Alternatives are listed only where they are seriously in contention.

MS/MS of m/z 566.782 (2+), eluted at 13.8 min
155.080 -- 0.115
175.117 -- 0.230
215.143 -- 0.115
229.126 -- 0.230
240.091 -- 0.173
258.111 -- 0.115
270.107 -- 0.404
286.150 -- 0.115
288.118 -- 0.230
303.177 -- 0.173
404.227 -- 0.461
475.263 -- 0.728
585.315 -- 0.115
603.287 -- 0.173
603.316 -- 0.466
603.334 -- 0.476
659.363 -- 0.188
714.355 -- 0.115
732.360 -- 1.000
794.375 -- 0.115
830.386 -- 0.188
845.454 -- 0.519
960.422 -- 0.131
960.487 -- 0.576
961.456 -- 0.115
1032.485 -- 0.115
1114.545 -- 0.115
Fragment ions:
175.12 y1
303.18 y3
404.23 y4
475.26 y5
603.32 y6
732.36 y7
845.45 y8
960.49 y9
288.12 b3
830.39 b8
229.13 y2-NH3
286.15 y3-NH3
585.32 y6-H2O
714.36 y7-H2O
155.08 b2-H2O
270.11 b3-H2O
Assignment: ATDLEQATGAR (prob. 99%)
Modified residues: none | Chemical formula: C45H77N15O19 | Calculated monoisotopic mass: 1131.5520 Da | Matched intensity: 76% | Neutral mass: 1131.549 Da | Residues the ladder does not order: A1-T2, G9-A10

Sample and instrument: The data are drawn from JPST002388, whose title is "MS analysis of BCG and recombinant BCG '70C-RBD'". Sample conditions: organism: Mycobacterium bovis BCG; medium: Sauton medium; extract: SDS-PAGE gel band, in-gel trypsin digest. Enzymatic digestion was performed using trypsin. The measurements were made on TripleTOF 5600.